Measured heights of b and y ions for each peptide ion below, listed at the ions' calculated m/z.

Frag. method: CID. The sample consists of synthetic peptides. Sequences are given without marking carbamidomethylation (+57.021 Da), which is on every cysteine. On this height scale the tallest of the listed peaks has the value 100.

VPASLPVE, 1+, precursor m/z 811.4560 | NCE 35
268.166 2 b3
344.182 34 y3
355.198 5 b4
457.266 11 y4
468.282 100 b5
544.298 3 y5
565.334 5 b6
615.335 2 y6
664.403 27 b7
712.388 10 y7

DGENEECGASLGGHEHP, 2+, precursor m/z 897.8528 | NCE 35
382.172 1 y3
519.231 4 y4
545.184 5 b5
576.253 3 y5
625.765 1 y12^2
633.274 24 y6
674.226 3 b6
690.286 3 y13^2
746.358 22 y7
747.307 8 y14^2
811.829 1 y15^2
833.390 23 y8
834.257 16 b7
840.339 100 y16^2
904.427 1 y9
961.449 17 y10
962.316 10 b9
1049.348 3 b10
1121.479 20 y11
1162.432 3 b11
1219.453 3 b12
1250.522 10 y12
1379.564 1 y13
1413.534 4 b14
1542.576 1 b15

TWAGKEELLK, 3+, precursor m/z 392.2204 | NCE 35
147.113 2 y1
187.144 7 y3^2
260.197 19 y2
288.134 29 b2
359.171 3 b3
373.281 5 y3
380.234 4 y6^2
408.745 10 y7^2
444.263 100 y8^2
502.324 2 y4
514.774 2 b9^2
537.303 9 y9^2

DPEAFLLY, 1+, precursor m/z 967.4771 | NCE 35
413.167 2 b4
560.235 12 b5
673.319 41 b6
786.403 100 b7

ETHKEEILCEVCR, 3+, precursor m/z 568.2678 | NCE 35
175.119 5 y1
335.150 12 y2
362.149 27 y5^2
418.691 32 y6^2
434.218 38 y3
475.233 10 y7^2
490.756 22 b8^2
539.755 2 y8^2
563.261 43 y4
635.293 5 b10^2
668.323 18 y10^2
723.291 100 y5
736.853 12 y11^2
764.842 2 b12^2
836.375 25 y6
867.421 8 b7
980.505 2 b8

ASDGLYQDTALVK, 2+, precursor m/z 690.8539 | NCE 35
246.181 3 y2
274.103 2 b3
331.125 3 b4
359.265 6 y3
430.302 5 y4
444.209 13 b5
469.253 3 y8^2
525.795 2 y9^2
531.350 9 y5
607.272 10 b6
611.819 9 y11^2
646.377 18 y6
655.335 8 y12^2
735.331 3 b7
774.436 36 y7
850.358 5 b8
937.499 100 y8
951.405 2 b9
1022.443 5 b10
1050.583 7 y9
1107.604 11 y10
1135.527 7 b11
1222.631 4 y11
1234.595 13 b12

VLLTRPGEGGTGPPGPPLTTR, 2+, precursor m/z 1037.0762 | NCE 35
377.214 2 y3
427.292 5 b4
490.298 1 y4
541.304 1 b11^2
569.814 3 b12^2
575.814 2 y12^2
583.393 33 b5
587.351 3 y5
618.341 2 b13^2
666.867 4 b14^2
680.445 2 b6
684.404 18 y6
695.378 3 b15^2
697.357 2 y15^2
737.467 8 b7
741.425 8 y7
743.904 6 b16^2
745.884 16 y16^2
792.431 8 b17^2
823.934 9 y17^2
838.478 24 y8
848.973 5 b18^2
866.509 83 b8
874.458 8 y18^2
899.497 4 b19^2
923.531 8 b9
931.000 9 y19^2
935.531 42 y9
950.020 4 b20^2
980.552 7 b10
987.542 4 y20^2
992.552 37 y10
1081.600 9 b11
1093.600 9 y11
1138.621 32 b12
1150.621 8 y12
1207.643 100 y13
1235.674 7 b13
1332.727 4 b14
1336.686 9 y14
1389.749 33 b15
1393.707 5 y15
1486.801 2 b16
1490.760 99 y16
1696.938 5 b18
1797.986 3 b19
1899.033 7 b20

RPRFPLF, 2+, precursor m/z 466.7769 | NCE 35
166.086 24 y1
254.161 30 b2
279.170 16 y2
327.695 8 b5^2
376.223 43 y3
384.237 100 b6^2
388.726 8 y6^2
410.262 22 b3
523.292 35 y4
557.331 14 b4
679.393 30 y5
776.445 81 y6

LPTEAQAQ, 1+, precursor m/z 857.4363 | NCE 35
312.192 3 b3
346.172 4 y3
417.209 5 y4
441.234 10 b4
512.271 24 b5
546.252 4 y5
640.330 71 b6
647.299 5 y6
711.367 100 b7
744.352 10 y7

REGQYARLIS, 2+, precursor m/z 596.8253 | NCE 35
219.134 1 y2
286.151 5 b2
343.172 2 b3
353.169 3 b6^2
431.220 66 b7^2
454.253 2 y8^2
471.231 8 b4
487.762 41 b8^2
488.319 13 y4
518.775 2 y9^2
544.304 100 b9^2
559.356 6 y5
634.294 10 b5
705.331 9 b6
722.420 6 y6
850.478 3 y7
907.500 19 y8
1036.542 17 y9

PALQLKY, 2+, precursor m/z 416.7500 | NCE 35
169.097 51 b2
182.081 54 y1
282.181 25 b3
310.176 24 y2
326.213 20 b6^2
332.705 2 y5^2
410.240 11 b4
423.260 14 y3
523.324 100 b5
551.319 23 y4
651.419 66 b6
664.403 96 y5
735.440 40 y6

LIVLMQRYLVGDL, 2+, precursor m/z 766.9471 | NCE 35
227.175 1 b2
247.129 4 y2
304.150 11 y3
326.244 4 b3
403.219 30 y4
439.328 6 b4
482.267 1 y8^2
509.299 19 b8^2
516.303 12 y5
547.787 2 y9^2
565.841 47 b9^2
570.368 9 b5
604.329 2 y10^2
615.376 100 b10^2
643.886 13 b11^2
653.863 17 y11^2
679.366 13 y6
698.427 5 b6
701.400 56 b12^2
710.405 4 y12^2
835.467 9 y7
854.528 14 b7
963.526 12 y8
1017.591 25 b8
1094.566 10 y9
1130.675 89 b9
1207.650 4 y10
1229.744 61 b10
1286.765 5 b11
1306.719 3 y11
1401.792 2 b12

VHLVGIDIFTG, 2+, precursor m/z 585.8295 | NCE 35
177.087 14 y2
237.135 3 b2
324.155 27 y3
350.219 5 b3
424.255 6 b8^2
437.239 3 y4
449.287 11 b4
497.790 29 b9^2
506.309 3 b5
536.295 4 y10^2
548.313 100 b10^2
552.266 61 y5
619.393 86 b6
722.372 8 y7
734.420 11 b7
821.440 3 y8
847.504 51 b8
934.524 1 y9
994.572 68 b9